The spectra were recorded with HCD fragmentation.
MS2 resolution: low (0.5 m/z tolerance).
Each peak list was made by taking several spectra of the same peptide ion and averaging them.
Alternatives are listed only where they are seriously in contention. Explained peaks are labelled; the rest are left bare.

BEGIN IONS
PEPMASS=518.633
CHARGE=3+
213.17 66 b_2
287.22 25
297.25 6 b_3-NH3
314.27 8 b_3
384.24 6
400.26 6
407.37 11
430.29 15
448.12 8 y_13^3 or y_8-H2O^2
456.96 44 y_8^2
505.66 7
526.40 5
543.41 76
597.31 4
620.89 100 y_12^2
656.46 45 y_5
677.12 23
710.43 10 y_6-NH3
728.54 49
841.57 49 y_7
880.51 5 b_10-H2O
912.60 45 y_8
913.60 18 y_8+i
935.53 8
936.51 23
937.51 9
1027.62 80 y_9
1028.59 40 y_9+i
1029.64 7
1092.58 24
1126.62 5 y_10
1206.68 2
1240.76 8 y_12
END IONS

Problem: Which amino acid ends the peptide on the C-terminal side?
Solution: Lysine (K)

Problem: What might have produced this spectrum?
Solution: VLTGGVDANAL[Label:13C(6)]HRPK
Estimated confidence: 0.99
Other contenders: nothing close

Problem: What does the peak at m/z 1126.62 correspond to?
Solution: At m/z 1126.62: y_10, corresponding to the last 10 residues (VDANALHRPK), charge 1+.

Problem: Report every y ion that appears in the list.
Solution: y5, y7, y8, y9, y10 and y12.